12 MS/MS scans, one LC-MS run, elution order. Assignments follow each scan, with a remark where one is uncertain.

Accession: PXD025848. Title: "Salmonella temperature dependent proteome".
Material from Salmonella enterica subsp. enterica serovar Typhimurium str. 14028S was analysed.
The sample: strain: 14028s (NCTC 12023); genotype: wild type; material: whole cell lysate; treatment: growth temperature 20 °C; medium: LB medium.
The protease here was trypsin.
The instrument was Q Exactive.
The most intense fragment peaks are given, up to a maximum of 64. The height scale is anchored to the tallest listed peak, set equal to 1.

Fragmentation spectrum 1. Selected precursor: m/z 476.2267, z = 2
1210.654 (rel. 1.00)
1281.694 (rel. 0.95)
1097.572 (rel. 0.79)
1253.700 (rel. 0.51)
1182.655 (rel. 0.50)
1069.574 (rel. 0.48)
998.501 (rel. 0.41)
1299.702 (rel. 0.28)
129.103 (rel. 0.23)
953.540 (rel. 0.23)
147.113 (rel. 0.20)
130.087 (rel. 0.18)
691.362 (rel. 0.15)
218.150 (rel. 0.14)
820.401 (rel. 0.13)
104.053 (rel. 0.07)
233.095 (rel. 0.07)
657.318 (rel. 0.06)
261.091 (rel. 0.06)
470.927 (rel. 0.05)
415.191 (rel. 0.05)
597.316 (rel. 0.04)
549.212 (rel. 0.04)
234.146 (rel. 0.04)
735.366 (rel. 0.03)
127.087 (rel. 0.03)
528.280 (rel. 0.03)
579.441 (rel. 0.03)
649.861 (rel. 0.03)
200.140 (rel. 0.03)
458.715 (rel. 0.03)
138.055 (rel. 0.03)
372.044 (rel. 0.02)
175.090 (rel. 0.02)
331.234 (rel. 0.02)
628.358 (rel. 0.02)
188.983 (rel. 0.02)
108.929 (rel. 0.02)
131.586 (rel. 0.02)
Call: METDLQSK, 90%
Modified residues: none; Theoretical neutral mass: 950.4379 Da; Precursor error: +1.0 ppm; Bond coverage: 4 of 7; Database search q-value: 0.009
Fragment assignments:
147.113	y1
234.146	y2
691.362	y6
820.401	y7
261.091	b2
129.103	y1-H2O
130.087	y1-NH3
233.095	a2
104.053	immonium M

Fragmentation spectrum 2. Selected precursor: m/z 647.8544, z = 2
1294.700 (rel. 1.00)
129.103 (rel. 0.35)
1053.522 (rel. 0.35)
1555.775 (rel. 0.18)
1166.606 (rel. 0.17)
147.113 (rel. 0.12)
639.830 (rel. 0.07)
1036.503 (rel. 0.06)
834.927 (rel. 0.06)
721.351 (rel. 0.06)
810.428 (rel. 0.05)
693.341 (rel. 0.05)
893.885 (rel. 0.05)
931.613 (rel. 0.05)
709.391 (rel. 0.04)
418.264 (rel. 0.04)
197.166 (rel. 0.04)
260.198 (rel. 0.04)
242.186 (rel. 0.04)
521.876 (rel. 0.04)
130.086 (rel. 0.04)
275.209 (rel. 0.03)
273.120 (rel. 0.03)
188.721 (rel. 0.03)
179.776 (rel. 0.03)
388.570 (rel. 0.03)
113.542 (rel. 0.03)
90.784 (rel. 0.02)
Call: KLNETYQSALK, 50%; KLNETYQSAIK, 50%
The sequence fits with Ile and with Leu.
Fragment assignments (top candidate):
147.113	y1
260.198	y2
418.264	y4
709.391	y6
810.428	y7
1053.522	y9
1166.606	y10
242.186	b2
129.103	y1-H2O
130.086	y1-NH3
1036.503	y9-NH3
1294.700	prec

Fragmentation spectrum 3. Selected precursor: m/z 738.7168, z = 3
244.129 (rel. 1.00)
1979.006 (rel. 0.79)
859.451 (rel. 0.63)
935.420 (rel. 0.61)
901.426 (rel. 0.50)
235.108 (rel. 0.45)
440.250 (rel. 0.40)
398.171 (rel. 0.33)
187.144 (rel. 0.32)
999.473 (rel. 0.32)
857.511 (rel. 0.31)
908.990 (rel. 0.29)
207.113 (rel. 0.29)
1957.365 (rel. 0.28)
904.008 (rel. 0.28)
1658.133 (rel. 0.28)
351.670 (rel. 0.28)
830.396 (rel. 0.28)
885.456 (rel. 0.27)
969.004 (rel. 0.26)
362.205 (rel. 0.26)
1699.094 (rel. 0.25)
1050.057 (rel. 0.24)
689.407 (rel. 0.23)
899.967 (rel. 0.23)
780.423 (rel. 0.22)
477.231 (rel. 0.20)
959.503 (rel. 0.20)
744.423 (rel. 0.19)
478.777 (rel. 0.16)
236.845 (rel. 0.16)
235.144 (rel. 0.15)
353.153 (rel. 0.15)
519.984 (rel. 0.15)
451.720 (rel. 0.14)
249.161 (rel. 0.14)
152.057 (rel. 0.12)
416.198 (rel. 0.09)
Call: AYYVGTDSKESGVIQGDLIAK, 90%
Modified residues: none; Theoretical neutral mass: 2213.1216 Da; Precursor error: +3.2 ppm; Bond coverage: 6 of 20; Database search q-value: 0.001
Fragment assignments:
744.423	y7
857.511	y8
780.423	y15++
859.451	y17++
908.990	y18++
235.108	b2
398.171	b3
1979.006	b19-H2O
207.113	a2
244.129	int SGV

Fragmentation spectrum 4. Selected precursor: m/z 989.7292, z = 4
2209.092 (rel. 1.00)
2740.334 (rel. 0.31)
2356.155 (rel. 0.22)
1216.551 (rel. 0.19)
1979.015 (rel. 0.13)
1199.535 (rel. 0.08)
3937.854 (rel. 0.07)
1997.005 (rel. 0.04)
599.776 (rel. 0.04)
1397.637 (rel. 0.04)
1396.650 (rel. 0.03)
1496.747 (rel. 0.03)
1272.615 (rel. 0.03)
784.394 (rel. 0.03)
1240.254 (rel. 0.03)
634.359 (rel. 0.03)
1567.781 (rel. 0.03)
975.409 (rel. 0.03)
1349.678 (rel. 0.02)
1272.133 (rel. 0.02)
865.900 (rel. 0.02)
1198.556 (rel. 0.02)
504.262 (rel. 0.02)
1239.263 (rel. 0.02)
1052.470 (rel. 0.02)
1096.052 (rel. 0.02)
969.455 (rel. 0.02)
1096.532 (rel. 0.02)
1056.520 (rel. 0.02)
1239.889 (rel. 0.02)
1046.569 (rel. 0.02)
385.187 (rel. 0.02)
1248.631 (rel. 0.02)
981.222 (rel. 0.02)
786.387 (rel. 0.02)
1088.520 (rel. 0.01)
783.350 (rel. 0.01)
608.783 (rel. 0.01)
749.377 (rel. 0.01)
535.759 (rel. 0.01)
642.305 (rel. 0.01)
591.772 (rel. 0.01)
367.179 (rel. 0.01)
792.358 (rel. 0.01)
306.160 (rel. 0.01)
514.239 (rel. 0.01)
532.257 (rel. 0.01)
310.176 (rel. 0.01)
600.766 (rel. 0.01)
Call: QITDGRSNNTEPTWFPDSQTLAFTSDQAGRPQVYK, 90%
Modified residues: none; Theoretical neutral mass: 3954.8773 Da; Precursor error: +2.6 ppm; Bond coverage: 12 of 34; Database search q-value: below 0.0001
Fragment assignments:
310.176	y2
634.359	y5
1046.569	y9
1248.631	y11
1349.678	y12
1496.747	y13
1567.781	y14
784.394	y14++
1997.005	y18
1056.520	y19++
2209.092	y20
2356.155	y21
2740.334	y24
1216.551	b11
608.783	b11++
1096.532	y20-NH3++
1199.535	b11-NH3
599.776	b11-H2O++
1396.650	b13-H2O
1397.637	b13-NH3
792.358	b14-NH3++
367.179	int PTW-H2O
385.187	int PTW
532.257	int PTWF
642.305	int PDSQTL

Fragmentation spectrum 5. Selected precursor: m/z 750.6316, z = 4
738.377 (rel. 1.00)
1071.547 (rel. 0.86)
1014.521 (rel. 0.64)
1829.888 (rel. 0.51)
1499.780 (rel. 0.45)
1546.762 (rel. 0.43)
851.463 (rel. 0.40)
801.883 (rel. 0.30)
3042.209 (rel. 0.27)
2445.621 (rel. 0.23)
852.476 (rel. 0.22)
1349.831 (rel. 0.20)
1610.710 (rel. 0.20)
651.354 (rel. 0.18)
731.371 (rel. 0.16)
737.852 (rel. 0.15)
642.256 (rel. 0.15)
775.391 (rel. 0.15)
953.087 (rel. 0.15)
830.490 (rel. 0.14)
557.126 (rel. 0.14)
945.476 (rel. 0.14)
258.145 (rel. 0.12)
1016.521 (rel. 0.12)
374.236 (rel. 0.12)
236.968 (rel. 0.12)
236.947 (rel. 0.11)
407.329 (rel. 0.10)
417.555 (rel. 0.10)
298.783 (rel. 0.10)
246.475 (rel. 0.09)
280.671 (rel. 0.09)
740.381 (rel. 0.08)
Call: MKEDKNINLMEQAGLNVGYLSYNVQK, 90%
Modified residues: none; Theoretical neutral mass: 2998.4892 Da; Precursor error: +2.7 ppm; Bond coverage: 8 of 25; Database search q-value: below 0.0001
Fragment assignments:
374.236	y3
738.377	y6
851.463	y7
1014.521	y8
1071.547	y9
737.852	b12++
801.883	b14++
1829.888	b16
258.145	y2-NH3

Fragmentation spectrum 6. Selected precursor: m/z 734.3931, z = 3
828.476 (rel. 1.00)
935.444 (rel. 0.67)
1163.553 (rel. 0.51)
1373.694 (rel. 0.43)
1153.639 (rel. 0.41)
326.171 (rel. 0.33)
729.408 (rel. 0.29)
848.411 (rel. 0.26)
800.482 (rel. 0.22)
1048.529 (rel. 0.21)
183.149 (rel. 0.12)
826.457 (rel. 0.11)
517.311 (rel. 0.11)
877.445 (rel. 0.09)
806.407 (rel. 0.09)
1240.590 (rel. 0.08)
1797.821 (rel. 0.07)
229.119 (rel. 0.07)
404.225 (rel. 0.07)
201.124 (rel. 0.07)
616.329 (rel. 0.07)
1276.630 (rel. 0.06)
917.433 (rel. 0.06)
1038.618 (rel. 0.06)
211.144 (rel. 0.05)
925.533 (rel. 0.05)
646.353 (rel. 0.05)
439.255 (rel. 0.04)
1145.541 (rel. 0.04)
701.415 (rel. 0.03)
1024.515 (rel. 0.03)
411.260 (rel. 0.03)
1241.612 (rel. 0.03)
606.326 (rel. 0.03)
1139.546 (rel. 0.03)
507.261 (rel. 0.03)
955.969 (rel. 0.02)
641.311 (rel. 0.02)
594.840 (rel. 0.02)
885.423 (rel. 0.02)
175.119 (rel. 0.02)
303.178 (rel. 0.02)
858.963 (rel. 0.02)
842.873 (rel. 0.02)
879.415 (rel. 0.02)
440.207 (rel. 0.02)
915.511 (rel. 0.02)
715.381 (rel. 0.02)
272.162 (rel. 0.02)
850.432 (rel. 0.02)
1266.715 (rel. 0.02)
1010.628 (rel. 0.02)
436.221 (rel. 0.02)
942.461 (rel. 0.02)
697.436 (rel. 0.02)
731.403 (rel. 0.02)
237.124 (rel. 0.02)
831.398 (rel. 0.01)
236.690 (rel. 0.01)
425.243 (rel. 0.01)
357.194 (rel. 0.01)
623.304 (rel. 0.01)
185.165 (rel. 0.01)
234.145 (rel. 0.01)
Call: MNRTILVPIDISDSELTQR, 99%
Modified residues: none; Theoretical neutral mass: 2200.1522 Da; Precursor error: +2.4 ppm; Bond coverage: 13 of 18; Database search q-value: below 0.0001
Fragment assignments:
175.119	y1
303.178	y2
404.225	y3
517.311	y4
646.353	y5
848.411	y7
935.444	y8
1048.529	y9
1163.553	y10
1276.630	y11
1373.694	y12
616.329	b5
729.408	b6
828.476	b7
925.533	b8
1038.618	b9
1153.639	b10
1266.715	b11
715.381	y6-H2O
917.433	y8-H2O
1145.541	y10-H2O
701.415	a6
800.482	a7
183.149	int PI-CO
201.124	int IS
211.144	int PI
229.119	int ID
326.171	int PID
425.243	int VPID
439.255	int PIDI
641.311	int PIDISD

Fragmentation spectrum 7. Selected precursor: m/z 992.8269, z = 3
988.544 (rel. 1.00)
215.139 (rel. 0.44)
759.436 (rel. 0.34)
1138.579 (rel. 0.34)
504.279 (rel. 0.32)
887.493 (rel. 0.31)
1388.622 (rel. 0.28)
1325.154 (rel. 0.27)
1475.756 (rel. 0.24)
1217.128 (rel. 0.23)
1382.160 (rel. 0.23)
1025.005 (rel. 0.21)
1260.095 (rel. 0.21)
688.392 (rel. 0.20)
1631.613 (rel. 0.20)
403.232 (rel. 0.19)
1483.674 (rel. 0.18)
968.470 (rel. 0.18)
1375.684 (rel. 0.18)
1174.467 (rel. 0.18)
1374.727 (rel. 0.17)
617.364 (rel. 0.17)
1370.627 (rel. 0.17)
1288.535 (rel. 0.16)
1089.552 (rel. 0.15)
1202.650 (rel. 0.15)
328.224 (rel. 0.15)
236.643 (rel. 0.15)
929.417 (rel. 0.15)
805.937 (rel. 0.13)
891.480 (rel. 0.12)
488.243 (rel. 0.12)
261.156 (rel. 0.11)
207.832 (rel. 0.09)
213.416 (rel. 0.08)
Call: TLLMDEQDHGFTLTGDTLTQAAITAANK, 90%
Modified residues: none; Theoretical neutral mass: 2975.4546 Da; Precursor error: +1.4 ppm; Bond coverage: 13 of 27; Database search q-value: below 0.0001
Fragment assignments:
261.156	y2
403.232	y4
504.279	y5
617.364	y6
688.392	y7
759.436	y8
887.493	y9
988.544	y10
1374.727	y14
1475.756	y15
215.139	b2
328.224	b3
1388.622	b12
1483.674	b13-H2O
929.417	b17-H2O++

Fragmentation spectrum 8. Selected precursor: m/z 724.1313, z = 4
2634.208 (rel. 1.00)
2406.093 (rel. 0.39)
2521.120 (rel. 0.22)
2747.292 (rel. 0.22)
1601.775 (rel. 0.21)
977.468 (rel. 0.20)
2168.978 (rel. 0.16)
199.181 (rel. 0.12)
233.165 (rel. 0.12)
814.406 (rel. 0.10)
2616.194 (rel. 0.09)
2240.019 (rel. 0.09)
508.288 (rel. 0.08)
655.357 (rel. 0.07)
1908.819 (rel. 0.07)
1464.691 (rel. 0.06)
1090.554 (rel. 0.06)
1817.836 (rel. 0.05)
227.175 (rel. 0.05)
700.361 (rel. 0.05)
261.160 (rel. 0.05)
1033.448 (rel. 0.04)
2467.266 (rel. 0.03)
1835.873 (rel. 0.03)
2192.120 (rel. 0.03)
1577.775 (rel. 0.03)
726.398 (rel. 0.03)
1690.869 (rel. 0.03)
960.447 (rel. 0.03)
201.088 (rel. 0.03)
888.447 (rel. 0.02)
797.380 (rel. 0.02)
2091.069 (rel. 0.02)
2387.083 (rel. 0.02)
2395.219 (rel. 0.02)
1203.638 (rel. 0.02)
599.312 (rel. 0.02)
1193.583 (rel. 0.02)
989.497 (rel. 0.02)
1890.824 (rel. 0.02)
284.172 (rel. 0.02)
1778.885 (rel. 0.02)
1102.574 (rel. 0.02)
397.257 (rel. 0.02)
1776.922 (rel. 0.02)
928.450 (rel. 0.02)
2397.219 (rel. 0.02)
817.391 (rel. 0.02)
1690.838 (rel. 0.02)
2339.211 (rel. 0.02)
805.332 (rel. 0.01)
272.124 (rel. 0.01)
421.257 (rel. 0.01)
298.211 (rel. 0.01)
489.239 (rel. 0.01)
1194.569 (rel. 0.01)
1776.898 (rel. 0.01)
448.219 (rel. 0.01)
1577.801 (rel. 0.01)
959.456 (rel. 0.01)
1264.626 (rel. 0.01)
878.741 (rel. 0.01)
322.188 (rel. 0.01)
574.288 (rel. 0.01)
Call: LLAEAGFTADKPLTFDLLYNTSDLHK, 99%
Modified residues: none; Theoretical neutral mass: 2892.4909 Da; Precursor error: +1.8 ppm; Bond coverage: 16 of 25; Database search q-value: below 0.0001
Fragment assignments:
284.172	y2
397.257	y3
599.312	y5
700.361	y6
814.406	y7
977.468	y8
489.239	y8++
1090.554	y9
1203.638	y10
1776.922	y15
2091.069	y18
2192.120	y19
2339.211	y20
2467.266	y22
227.175	b2
298.211	b3
989.497	b10
1690.869	b16
797.380	y7-NH3
959.456	y8-H2O
960.447	y8-NH3
655.357	b13-H2O++
199.181	a2
272.124	int AEA
574.288	int PLTFD
Probable second peptide in the scan: FLIDSRDTETDSRLEGMSDAFSVFR (4+, m/z 724.35): b2 261.160, y2 322.188, y3 421.257, y4 508.288, y6 726.398, y8 928.450, y14 1601.775, b16 1835.873, b19 2168.978, b20 2240.019, b21 2387.083, y21 2406.093, y22 2521.120, y23 2634.208, y24 2747.292

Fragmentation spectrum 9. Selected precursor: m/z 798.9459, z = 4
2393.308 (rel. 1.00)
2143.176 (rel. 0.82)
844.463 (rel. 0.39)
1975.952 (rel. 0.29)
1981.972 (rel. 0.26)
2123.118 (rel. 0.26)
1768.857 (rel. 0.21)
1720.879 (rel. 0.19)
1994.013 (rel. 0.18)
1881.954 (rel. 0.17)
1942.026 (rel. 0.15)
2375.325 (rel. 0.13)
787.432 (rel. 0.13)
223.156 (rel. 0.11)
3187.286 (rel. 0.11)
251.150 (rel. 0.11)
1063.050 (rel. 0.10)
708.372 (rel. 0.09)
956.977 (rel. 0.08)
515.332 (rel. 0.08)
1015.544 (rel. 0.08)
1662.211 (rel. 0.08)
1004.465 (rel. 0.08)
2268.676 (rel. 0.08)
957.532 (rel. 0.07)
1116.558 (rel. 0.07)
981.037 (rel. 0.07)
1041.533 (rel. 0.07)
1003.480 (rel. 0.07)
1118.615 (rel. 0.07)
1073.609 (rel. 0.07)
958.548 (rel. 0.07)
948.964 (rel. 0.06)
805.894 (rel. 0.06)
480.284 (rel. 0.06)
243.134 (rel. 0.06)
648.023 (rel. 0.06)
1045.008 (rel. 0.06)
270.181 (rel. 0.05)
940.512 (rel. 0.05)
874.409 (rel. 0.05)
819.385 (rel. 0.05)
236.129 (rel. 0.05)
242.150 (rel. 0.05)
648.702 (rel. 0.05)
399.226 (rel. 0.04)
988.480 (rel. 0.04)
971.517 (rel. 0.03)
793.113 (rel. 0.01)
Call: KLPADMVIIASHRPDITTYLLGSNAAAVVR, 60%; something unlisted, 40%
Fragment assignments:
515.332	y5
787.432	y8
844.463	y9
957.532	y10
2123.118	b19
708.372	b19+++
1118.615	b20++
940.512	y10-NH3
1942.026	b18-H2O
971.517	b18-H2O++
242.150	int AAV
270.181	int AVV

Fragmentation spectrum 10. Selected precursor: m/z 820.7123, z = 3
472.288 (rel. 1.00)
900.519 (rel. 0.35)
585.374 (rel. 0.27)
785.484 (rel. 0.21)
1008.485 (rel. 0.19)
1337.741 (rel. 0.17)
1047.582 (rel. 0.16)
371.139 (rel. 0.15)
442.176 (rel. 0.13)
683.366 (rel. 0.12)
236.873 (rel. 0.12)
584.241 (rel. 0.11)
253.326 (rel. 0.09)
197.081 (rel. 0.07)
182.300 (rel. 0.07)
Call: EMQAEC(cam)SFTNQSFDSLIPSLR, 90%
Modified residues: carbamidomethylation on C6; Theoretical neutral mass: 2459.1097 Da; Precursor error: +2.2 ppm; Bond coverage: 5 of 20; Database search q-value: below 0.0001
Fragment assignments:
472.288	y4
585.374	y5
785.484	y7
900.519	y8
1047.582	y9
371.139	b3-H2O
442.176	b4-H2O

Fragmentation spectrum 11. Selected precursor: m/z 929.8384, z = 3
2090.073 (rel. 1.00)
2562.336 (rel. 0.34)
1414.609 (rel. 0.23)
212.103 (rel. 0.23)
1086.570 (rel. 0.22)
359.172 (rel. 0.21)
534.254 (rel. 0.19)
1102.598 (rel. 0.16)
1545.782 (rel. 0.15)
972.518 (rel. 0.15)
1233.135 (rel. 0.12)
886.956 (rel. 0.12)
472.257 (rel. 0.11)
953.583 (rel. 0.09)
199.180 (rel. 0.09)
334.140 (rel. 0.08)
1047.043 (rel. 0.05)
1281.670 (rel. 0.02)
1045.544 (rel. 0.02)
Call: LLPNFIFVANIESKDPTQIISGNEK, 60%; something unlisted, 40%
Fragment assignments:
534.254	y5
1086.570	y10
1545.782	y14
886.956	y16++
2090.073	y19
1045.544	y19++
972.518	y9-NH3
199.180	a2
212.103	int PN
359.172	int PNF
472.257	int LPNF

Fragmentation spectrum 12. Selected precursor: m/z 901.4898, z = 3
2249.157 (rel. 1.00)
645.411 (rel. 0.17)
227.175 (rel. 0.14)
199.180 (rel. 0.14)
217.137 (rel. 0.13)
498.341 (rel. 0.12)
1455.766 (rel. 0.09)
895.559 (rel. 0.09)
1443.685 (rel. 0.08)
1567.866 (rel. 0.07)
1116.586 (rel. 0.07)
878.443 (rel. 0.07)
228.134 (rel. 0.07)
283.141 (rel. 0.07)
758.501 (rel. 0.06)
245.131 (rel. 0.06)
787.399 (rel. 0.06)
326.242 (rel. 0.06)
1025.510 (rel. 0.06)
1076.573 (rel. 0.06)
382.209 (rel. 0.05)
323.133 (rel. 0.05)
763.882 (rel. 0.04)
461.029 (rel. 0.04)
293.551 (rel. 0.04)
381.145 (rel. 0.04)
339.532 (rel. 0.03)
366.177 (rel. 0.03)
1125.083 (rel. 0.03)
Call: LIVQPNAVNGELSEDDIHLFPLLR, 90%
Modified residues: none; Theoretical neutral mass: 2701.4439 Da; Precursor error: +1.4 ppm; Bond coverage: 9 of 23; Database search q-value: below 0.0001
Fragment assignments:
498.341	y4
645.411	y5
758.501	y6
895.559	y7
1567.866	y13
1076.573	y19++
2249.157	y20
1125.083	y20++
227.175	b2
326.242	b3
1116.586	y20-NH3++
199.180	a2
228.134	int VQ
245.131	int FP
283.141	int PNA
366.177	int DIH
382.209	int PNAV